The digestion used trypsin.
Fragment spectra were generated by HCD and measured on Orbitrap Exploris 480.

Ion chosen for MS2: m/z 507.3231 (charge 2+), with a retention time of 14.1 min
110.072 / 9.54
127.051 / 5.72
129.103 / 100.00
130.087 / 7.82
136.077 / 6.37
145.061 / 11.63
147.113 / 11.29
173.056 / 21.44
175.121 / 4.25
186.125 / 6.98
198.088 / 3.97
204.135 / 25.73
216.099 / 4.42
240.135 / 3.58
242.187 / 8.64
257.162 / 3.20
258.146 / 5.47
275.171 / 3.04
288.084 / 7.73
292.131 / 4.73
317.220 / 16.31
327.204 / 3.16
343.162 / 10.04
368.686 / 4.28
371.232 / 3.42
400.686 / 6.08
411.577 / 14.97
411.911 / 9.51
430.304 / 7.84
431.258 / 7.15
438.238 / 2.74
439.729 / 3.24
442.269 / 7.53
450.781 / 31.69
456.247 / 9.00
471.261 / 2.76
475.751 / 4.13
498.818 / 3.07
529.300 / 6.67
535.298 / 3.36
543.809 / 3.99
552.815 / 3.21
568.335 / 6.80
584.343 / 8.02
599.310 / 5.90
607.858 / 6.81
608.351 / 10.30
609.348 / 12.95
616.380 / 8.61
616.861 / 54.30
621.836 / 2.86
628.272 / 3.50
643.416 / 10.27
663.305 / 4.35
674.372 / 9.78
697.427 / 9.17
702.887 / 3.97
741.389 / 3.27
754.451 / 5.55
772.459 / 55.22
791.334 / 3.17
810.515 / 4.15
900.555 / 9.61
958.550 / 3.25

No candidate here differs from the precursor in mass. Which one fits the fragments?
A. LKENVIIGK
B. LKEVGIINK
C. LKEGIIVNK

Candidate A, LKENVIIGK.

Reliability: 99%
What each peak is: 129.103 y1-H2O, 130.087 y1-NH3, 147.113 y1, 186.125 y2-H2O, 204.135 y2, 242.187 b2, 317.220 y3, 327.204 int. NVI, 343.162 int. ENV, 371.232 b3, 430.304 y4, 442.269 y8-NH3²⁺, 450.781 y8²⁺, 456.247 int. ENVI, 471.261 int. KENV, 584.343 b5, 643.416 y6, 697.427 b6, 754.451 y7-H2O, 772.459 y7, 810.515 b7, 900.555 y8